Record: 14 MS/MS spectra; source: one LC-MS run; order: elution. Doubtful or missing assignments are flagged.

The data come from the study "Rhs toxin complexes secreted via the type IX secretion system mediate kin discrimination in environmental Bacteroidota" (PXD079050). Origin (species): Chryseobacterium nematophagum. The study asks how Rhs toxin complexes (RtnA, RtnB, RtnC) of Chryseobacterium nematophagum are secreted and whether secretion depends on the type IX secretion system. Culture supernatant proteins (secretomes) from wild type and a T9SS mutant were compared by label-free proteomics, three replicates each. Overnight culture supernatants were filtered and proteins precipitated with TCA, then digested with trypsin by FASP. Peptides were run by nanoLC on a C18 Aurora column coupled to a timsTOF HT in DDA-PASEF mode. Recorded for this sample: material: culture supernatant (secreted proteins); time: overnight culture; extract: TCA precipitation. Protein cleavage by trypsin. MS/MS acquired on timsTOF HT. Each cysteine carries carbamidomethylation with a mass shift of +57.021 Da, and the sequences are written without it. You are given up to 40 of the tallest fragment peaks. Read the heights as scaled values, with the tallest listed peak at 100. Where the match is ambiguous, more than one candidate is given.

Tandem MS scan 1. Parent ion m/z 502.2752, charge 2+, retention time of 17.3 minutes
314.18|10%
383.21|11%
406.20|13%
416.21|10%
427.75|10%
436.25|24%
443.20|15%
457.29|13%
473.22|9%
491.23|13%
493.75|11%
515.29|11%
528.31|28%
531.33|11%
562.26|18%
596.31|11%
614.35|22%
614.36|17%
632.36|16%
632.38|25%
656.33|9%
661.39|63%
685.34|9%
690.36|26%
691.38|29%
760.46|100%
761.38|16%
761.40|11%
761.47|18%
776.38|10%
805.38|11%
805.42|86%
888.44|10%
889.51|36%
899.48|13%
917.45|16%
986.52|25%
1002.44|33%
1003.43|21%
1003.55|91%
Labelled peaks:
* 760.46 = y7
* 1003.55 = precursor
* 661.39 = y6
* 889.51 = y8
* 436.25 = y8-18^2
* 416.21 = int. TDKA
Top candidate: NEVTDKAVK
Estimated confidence: fairly high

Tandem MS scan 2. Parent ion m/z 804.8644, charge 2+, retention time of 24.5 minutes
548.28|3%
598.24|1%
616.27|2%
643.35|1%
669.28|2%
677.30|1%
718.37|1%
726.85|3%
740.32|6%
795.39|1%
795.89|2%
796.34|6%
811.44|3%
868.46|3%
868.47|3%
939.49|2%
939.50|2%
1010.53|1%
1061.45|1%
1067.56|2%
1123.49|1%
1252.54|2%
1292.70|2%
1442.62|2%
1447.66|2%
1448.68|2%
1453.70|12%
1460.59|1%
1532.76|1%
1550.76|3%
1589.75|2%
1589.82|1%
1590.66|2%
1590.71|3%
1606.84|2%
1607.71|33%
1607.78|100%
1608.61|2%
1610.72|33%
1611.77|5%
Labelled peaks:
* 796.34 = precursor-17^2
* 548.28 = y5
* 616.27 = b7
* 1252.54 = y12
* 677.30 = y13^2
Top candidate: SPATMGADCAVGTSQR
Estimated confidence: fairly high

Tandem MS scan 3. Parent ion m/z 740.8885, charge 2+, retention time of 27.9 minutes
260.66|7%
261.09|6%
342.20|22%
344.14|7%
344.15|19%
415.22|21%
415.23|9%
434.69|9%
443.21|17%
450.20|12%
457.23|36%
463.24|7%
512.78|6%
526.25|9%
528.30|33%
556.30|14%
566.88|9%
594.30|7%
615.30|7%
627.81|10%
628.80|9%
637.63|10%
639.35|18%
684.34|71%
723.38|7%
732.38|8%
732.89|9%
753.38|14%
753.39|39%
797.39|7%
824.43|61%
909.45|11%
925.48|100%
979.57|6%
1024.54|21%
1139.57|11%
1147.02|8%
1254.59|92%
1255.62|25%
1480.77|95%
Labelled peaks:
* 925.48 = y8
* 1480.77 = precursor
* 1254.59 = y11
* 684.34 = y12^2
* 824.43 = y7
* 753.39 = y6
* 457.23 = b4
* 528.30 = a5
* 342.20 = b3
* 1024.54 = y9
* 344.15 = int. LDD
* 639.35 = y5
* 443.21 = int. LDDV
* 556.30 = b5
* 450.20 = int. TANY
* 1139.57 = y10
* 732.38 = precursor-17^2
* 463.24 = y8^2
* 512.78 = y9^2
Top candidate: ILDDVTANYNSKK
Estimated confidence: high

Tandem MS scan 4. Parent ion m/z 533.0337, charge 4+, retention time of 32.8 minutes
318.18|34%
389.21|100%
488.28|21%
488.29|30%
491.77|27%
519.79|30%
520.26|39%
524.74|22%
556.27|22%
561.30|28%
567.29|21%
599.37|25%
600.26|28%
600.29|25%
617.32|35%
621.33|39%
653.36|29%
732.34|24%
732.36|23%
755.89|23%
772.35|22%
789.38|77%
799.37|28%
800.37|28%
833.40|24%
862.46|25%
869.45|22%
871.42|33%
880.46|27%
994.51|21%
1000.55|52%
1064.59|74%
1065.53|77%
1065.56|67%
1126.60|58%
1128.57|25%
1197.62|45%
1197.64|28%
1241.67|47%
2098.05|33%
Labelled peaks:
* 389.21 = y4
* 789.38 = y8
* 1241.67 = b11
* 621.33 = b11^2
* 617.32 = y6
* 318.18 = y3
* 871.42 = y9-17
* 653.36 = b6
* 600.29 = y6-17
* 732.36 = y7
* 772.35 = y8-17
* 488.28 = y5
Top candidate: KPSPDKEVFVNVGDEVANGK
Estimated confidence: fairly high

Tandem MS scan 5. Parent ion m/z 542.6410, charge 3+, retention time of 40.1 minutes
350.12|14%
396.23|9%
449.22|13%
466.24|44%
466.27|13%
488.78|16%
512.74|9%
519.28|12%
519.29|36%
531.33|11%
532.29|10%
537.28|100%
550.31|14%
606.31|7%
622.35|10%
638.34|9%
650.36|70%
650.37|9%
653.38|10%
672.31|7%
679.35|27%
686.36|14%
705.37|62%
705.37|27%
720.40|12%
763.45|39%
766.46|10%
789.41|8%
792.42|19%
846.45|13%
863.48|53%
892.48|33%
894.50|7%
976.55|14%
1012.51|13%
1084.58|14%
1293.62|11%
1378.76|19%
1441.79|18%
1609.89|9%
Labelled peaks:
* 537.28 = y5
* 650.36 = y6
* 863.48 = b8
* 466.24 = y4
* 763.45 = y7
* 892.48 = y8
* 1441.79 = y13
* 488.78 = b9^2
* 976.55 = b9
* 449.22 = y4-17
* 846.45 = b8-17
Top candidate: ALGKHNLELLAGFSR
Estimated confidence: fairly high

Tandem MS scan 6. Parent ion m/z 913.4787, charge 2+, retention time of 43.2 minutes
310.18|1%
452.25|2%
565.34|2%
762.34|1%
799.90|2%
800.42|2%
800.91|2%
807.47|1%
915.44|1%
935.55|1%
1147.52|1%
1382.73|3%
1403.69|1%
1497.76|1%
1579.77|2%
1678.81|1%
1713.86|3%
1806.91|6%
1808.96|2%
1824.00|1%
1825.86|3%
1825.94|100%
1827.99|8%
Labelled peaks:
* 1825.94 = precursor
* 1382.73 = y12
* 452.25 = y4
* 799.90 = y14^2
* 565.34 = y5
* 310.18 = y2
* 762.34 = b7
* 1497.76 = y13
* 935.55 = y8
Top candidate: INTDGNFEKEILAAYK
Estimated confidence: fairly high

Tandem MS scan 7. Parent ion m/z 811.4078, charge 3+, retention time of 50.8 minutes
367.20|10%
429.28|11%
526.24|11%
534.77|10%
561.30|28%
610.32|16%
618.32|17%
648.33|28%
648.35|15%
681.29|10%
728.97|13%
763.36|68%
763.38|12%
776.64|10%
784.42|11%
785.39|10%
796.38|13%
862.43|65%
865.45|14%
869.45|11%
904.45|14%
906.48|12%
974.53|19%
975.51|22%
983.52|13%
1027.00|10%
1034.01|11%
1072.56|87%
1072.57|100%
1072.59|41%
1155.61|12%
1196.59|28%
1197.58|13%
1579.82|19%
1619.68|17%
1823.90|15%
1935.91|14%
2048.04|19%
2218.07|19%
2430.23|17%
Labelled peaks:
* 1072.56 = y10
* 763.36 = y7
* 862.43 = y8
* 561.30 = y5
* 648.33 = y6
* 975.51 = y9
* 618.32 = y11^2
* 1197.58 = b11
Top candidate: VILNYAGSSYEYPIVDSTIGDR
Estimated confidence: fairly high

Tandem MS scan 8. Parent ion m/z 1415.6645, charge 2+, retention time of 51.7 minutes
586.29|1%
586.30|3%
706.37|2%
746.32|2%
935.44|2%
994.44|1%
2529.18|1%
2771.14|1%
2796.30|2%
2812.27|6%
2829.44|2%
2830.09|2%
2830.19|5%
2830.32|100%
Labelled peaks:
* 2830.32 = precursor
* 586.30 = y6
* 746.32 = y7
* 935.44 = b9
* 706.37 = b7
* 2529.18 = y24
* 994.44 = y9
Top candidate: STIGTFVNDPTNFGSGLQFTCPGNGNK
Estimated confidence: very low
Other possibilities: STIGTFVNDPTNFGSGIQFTCPGNGNK - very low

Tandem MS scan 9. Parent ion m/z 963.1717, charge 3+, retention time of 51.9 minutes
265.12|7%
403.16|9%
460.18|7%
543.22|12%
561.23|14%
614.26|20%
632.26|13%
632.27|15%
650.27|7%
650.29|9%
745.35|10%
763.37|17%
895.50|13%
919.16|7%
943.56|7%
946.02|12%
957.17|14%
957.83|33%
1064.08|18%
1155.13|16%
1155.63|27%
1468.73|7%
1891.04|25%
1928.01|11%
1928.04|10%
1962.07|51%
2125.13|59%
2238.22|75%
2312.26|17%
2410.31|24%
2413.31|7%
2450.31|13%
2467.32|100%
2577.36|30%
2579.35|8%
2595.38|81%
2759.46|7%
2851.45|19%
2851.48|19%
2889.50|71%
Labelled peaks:
* 2467.32 = y23
* 2595.38 = y24
* 2238.22 = y20
* 2125.13 = y19
* 1962.07 = y18
* 2577.36 = y24-18
* 1155.63 = y21^2 M+1
* 1891.04 = y17
* 2410.31 = y22
* 763.37 = b7
* 1155.13 = y21^2
* 561.23 = b5-18
* 957.17 = precursor-18^3
* 632.26 = b6-18
* 2450.31 = y23-17
* 895.50 = y16^2
* 946.02 = y17^2
* 745.35 = b7-18
* 403.16 = b3-18
* 265.12 = a2
* 650.27 = b6
* 943.56 = y8
* 460.18 = b4-18
Top candidate: EYQGTALYATGNTDKFLANLKEQLAK
Estimated confidence: fairly high

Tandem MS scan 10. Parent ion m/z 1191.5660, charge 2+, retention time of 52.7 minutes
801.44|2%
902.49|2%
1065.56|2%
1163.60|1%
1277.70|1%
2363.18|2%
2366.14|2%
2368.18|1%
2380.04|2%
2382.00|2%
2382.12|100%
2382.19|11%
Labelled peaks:
* 2382.12 = precursor
Top candidate: TWSAGKSDYDGVLEDIATYYK
Estimated confidence: low

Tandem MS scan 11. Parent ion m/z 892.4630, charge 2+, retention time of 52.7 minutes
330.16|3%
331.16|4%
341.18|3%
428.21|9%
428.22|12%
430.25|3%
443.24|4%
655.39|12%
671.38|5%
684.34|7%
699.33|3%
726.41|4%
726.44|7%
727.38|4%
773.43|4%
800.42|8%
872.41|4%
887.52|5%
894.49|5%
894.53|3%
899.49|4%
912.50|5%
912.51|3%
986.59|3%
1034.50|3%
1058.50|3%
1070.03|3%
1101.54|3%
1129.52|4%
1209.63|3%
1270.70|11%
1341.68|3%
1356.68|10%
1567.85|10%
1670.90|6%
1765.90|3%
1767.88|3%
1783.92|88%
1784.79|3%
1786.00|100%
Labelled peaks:
* 1783.92 = precursor
* 655.39 = y5
* 1567.85 = y12
* 726.44 = y6
* 443.24 = b4
* 872.41 = b7
* 1129.52 = b9
* 1341.68 = y10
* 430.25 = y3
* 1058.50 = b8
* 912.51 = y7
* 330.16 = b3
* 1209.63 = y9-17
* 1101.54 = a9
Top candidate: SELLDQWWAPKPWK
Estimated confidence: high

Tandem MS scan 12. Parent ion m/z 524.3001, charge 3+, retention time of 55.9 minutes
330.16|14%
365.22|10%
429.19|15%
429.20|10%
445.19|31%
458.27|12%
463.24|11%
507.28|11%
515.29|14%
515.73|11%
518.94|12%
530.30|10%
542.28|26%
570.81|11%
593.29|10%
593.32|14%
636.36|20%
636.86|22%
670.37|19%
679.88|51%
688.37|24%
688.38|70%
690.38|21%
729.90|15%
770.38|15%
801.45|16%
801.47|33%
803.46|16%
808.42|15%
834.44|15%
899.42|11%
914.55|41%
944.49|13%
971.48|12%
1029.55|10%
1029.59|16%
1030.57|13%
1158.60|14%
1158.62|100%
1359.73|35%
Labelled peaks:
* 1158.62 = y9
* 688.38 = y5
* 679.88 = y11^2
* 914.55 = y7
* 801.47 = y6
* 542.28 = int. IHYQ
* 636.86 = y10^2 M+1
* 636.36 = y10^2
* 1029.59 = y8
* 429.19 = int. HYQ
* 515.29 = y8^2
* 570.81 = y9-18^2
Top candidate: IVSIEDLIHYQLK
Estimated confidence: high

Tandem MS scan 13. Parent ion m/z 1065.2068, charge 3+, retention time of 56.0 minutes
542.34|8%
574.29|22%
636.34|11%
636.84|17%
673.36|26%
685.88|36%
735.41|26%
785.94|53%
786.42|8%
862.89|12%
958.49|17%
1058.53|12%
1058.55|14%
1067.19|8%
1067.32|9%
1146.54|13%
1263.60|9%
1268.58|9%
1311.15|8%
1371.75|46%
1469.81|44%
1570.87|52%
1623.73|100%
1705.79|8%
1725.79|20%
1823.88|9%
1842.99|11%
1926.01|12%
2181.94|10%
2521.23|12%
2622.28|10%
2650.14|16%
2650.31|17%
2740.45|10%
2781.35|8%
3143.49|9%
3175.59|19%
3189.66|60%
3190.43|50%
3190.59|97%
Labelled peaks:
* 1623.73 = y14
* 785.94 = b14^2
* 1570.87 = b14
* 1469.81 = b13
* 685.88 = b12^2
* 673.36 = y6
* 735.41 = b13^2
* 574.29 = y5
* 958.49 = y9
* 636.84 = b11^2 M+1
* 2650.31 = y23
* 2521.23 = b22
* 1926.01 = b17
* 862.89 = y15^2
* 636.34 = b11^2
* 1268.58 = y11
* 1823.88 = y16
Top candidate: AVIMEPIM(+15.99)KLEVVTPEEYM(+15.99)GDIVGDLNR
Estimated confidence: medium
Other possibilities: AVIM(+15.99)EPIMKLEVVTPEEYM(+15.99)GDIVGDLNR - very low

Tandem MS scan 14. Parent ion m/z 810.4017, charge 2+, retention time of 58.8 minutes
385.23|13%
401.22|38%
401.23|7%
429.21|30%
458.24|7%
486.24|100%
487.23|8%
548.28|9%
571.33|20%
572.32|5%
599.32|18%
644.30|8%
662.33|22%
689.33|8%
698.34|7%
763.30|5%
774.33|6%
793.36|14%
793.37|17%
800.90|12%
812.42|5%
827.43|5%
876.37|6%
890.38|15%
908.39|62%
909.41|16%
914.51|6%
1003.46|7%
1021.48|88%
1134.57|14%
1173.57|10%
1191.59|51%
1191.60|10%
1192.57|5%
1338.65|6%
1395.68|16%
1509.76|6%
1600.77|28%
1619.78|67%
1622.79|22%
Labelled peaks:
* 486.24 = b5
* 1021.48 = y8
* 1619.78 = precursor
* 908.39 = y7
* 1191.59 = y10
* 401.22 = a4
* 429.21 = b4
* 662.33 = y5
* 571.33 = a6
* 599.32 = b6
* 793.37 = y6
* 1395.68 = y12
* 890.38 = y7-18
* 1134.57 = y9
* 385.23 = y3
* 1173.57 = y10-18
* 548.28 = y4
* 644.30 = y5-18
* 689.33 = y12-18^2
* 1003.46 = y8-18
* 458.24 = a5
* 698.34 = y12^2
* 1338.65 = y11
* 827.43 = b8
Top candidate: (-17.03)-QLGFGILDMNYHTK
Estimated confidence: high